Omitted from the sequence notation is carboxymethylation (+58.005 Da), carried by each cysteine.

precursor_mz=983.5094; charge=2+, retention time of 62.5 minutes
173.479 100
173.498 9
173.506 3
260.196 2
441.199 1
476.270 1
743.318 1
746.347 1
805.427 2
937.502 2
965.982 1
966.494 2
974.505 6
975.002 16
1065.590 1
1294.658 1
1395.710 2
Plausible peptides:
1) QLDTLTNDKGYLQSELK (probable)
Modified residues: none | Monoisotopic mass: 1965.0055 Da | Error: -0.6 ppm
Annotation:
y_2: 260.196
y_4: 476.270
y_8: 937.502
y_9: 1065.590
y_11: 1294.658
y_12: 1395.710
y_14++: 805.427
b_4-NH3: 441.199
precursor-H2O++: 974.505
precursor-NH3++: 975.002

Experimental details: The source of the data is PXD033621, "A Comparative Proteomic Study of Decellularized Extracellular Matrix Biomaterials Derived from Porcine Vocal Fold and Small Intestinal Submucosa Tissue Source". The sample derives from Sus scrofa. Proteins were subjected to digestion with trypsin. The experiment used Orbitrap Fusion as its mass spectrometer.